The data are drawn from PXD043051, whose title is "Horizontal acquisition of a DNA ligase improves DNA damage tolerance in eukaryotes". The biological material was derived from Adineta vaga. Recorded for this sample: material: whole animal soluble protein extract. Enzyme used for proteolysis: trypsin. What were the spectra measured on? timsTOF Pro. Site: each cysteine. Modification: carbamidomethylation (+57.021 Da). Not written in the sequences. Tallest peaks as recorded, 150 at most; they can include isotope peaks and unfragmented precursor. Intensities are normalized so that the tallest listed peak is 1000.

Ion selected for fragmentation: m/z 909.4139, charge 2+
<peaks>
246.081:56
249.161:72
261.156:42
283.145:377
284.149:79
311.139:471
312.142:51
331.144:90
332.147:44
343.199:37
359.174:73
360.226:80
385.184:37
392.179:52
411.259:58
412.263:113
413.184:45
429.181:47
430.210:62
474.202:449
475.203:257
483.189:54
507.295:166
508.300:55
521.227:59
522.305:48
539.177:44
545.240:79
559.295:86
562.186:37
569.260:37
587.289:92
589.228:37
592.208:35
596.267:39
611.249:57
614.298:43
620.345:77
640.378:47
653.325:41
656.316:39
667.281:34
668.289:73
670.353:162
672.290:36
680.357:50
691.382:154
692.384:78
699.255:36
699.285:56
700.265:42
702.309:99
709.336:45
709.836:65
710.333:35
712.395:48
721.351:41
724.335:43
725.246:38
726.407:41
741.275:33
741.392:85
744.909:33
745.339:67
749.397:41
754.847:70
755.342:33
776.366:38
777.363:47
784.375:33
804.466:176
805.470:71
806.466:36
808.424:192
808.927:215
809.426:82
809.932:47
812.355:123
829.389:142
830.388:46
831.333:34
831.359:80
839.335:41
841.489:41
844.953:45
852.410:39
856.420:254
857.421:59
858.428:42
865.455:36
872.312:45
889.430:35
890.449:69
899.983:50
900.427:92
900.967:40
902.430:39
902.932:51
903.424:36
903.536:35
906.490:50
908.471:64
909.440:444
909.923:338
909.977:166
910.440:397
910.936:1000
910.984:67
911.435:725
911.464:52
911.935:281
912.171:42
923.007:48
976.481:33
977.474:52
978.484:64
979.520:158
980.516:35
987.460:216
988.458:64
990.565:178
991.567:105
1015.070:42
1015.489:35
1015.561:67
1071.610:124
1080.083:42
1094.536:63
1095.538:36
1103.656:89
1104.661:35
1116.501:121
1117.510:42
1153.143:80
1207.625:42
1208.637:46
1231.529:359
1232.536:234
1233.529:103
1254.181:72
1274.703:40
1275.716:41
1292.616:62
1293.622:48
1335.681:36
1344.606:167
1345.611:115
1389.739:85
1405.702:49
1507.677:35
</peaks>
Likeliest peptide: YFYIDEMDAYFVNK (99%)
Molecular formula: C87H116N16O25S; Calculated monoisotopic mass: 1816.8018 Da; Explained intensity: 32%; Bonds covered: 11 of 13; Precursor neutral mass: 1816.813 Da; Residues whose order the peaks leave open: Y1-F2, N13-K14
Peak identities: 311.139 is b2, 474.202 is b3, 283.145 is a2, 1231.529 is y10, 475.203 is b3 iso1, 856.420 is y7, 1232.536 is y10 iso1, 987.460 is y8, 1344.606 is y11, 507.295 is y4, 670.353 is y5, 1116.501 is y9, 1345.611 is y11 iso1, 1233.529 is y10 iso2, 702.309 is b5, 587.289 is b4, 559.295 is a4, 741.392 is y6, 831.359 is b6, 360.226 is y3, 284.149 is a2 iso1, 745.339 is y12-H2O++, 988.458 is y8 iso1, 521.227 is internal YIDE, 857.421 is y7 iso1, 508.300 is y4 iso1, 392.179 is internal YID, 312.142 is b2 iso1, 1117.510 is y9 iso1, 261.156 is y2, 858.428 is y7 iso2, 653.325 is y5-NH3, 343.199 is y3-NH3, 1507.677 is y12